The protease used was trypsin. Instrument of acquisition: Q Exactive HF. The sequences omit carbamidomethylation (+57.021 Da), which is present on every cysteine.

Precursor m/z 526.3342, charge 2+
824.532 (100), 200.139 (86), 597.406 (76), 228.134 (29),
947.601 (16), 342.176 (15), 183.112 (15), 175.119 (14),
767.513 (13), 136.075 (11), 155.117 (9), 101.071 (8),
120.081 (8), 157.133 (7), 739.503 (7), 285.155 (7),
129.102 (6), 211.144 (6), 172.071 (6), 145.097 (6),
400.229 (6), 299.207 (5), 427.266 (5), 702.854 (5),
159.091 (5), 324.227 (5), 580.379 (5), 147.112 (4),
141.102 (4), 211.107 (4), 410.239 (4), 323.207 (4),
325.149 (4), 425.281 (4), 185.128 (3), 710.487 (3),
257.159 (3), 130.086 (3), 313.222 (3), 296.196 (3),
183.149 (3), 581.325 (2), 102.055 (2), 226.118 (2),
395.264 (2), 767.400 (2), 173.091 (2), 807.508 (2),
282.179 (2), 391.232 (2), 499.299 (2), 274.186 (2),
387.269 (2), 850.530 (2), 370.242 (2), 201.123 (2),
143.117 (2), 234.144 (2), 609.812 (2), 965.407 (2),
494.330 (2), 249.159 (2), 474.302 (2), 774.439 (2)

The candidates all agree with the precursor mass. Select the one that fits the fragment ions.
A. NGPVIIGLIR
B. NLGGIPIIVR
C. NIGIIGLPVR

The answer is B. The matched b and y ions number 2 for A, 11 for B and 6 for C.

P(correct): 99%
Labelled peaks: y1 at 175.119; int. IP-CO at 183.149; a2 at 200.139; b2-NH3 at 211.107; int. IP at 211.144; b2 at 228.134; a3 at 257.159; y2 at 274.186; b3 at 285.155; y5^2 at 299.207; int. IPI at 324.227; b4-NH3 at 325.149; b4 at 342.176; y3-NH3 at 370.242; y3 at 387.269; y5-NH3 at 580.379; y5 at 597.406; y6 at 710.487; y7 at 767.513; y8-NH3 at 807.508; y8 at 824.532